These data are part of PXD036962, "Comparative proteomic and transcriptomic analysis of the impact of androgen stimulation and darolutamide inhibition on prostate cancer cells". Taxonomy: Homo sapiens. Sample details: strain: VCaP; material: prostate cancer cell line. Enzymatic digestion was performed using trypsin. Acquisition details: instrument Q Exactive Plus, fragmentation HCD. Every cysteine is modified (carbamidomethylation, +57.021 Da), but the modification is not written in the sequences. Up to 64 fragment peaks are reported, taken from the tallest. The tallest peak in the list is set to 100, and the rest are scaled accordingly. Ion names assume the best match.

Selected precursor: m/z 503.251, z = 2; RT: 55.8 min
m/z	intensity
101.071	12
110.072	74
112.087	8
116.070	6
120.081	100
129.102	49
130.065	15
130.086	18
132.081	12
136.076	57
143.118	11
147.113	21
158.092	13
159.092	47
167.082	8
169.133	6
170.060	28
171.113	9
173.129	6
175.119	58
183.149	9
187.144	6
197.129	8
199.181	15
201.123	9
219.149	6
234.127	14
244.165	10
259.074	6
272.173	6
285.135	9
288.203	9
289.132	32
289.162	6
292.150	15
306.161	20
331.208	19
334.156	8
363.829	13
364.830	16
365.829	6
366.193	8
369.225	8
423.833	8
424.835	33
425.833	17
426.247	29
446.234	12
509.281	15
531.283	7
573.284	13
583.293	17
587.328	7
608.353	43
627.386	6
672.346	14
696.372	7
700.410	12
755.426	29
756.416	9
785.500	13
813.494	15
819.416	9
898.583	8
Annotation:
  175.119 y1
  272.173 y2
  369.225 y3
  426.247 y4
  573.284 y5
  672.346 y6
  819.416 y7
  334.156 b2
  158.092 y1-NH3
  509.281 y5-CH4SO
  608.353 y6-CH4SO
  755.426 y7-CH4SO
  306.161 a2
  112.087 imm R-NH3
  120.081 imm F
  159.092 imm W
Rank 1: WFVM[Oxidation]GPPR (99%)
Elemental formula: C48H68N12O10S
Calculated monoisotopic mass: 1004.4902 Da
Bond coverage: 7 of 7
Protein match: Bifunctional arginine demethylase and lysyl-hydroxylase JMJD6 (JMJD6, Q6NYC1)
Taxon: Homo sapiens
Residues whose order the peaks leave open: none